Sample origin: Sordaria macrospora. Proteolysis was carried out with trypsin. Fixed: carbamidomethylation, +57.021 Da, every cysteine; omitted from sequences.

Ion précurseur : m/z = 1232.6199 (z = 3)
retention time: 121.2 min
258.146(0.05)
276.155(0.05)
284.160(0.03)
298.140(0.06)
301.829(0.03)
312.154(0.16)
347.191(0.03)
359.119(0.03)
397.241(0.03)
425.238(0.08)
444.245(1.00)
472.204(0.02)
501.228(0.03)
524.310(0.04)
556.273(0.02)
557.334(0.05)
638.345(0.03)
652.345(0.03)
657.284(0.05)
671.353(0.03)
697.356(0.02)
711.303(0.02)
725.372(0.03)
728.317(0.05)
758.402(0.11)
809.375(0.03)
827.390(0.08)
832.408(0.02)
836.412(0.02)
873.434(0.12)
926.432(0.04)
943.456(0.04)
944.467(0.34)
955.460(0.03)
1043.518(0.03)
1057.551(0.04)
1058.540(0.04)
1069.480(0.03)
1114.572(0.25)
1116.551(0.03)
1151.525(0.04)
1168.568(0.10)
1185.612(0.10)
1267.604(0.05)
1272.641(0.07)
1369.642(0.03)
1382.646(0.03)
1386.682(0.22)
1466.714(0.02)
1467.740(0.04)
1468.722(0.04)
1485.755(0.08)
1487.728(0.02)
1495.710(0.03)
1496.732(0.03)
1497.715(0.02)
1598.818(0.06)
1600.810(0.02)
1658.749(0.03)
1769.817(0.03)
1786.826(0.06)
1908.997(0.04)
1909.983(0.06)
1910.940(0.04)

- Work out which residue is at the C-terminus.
  Lysine, written K.

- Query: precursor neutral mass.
  3694.838 Da [(m/z − 1.00728) × 3].

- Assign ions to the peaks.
  y_2-H2O 258.146
y_2 276.155
internal PAE 298.140
internal PDV 312.154
y_3 347.191
b_4 359.119
internal PDVL 425.238
y_4 444.245
b_5 472.204
internal PDVLV 524.310
y_5 557.334
b_7 657.284
b_8-NH3 711.303
b_8 728.317
y_7 758.402
b_9-H2O 809.375
b_9 827.390
y_8 873.434
y_9 944.467
b_10 955.460
y_10 1057.551
b_11 1069.480
y_11 1114.572
b_12-NH3 1151.525
b_12 1168.568
y_12 1185.612
b_13 1267.604
y_13 1272.641
y_14-NH3 1369.642
b_14 1382.646
y_14 1386.682
y_15-H2O 1467.740
y_15-NH3 1468.722
y_15 1485.755
y_16 1598.818
b_18-NH3 1769.817
y_19 1909.983

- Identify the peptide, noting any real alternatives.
  DGN[Deamidated]AINAAVQNVVDLYGAPDVLVNSAGIADSNIPAEK
Est. probability: 0.95
Lower-ranked matches: none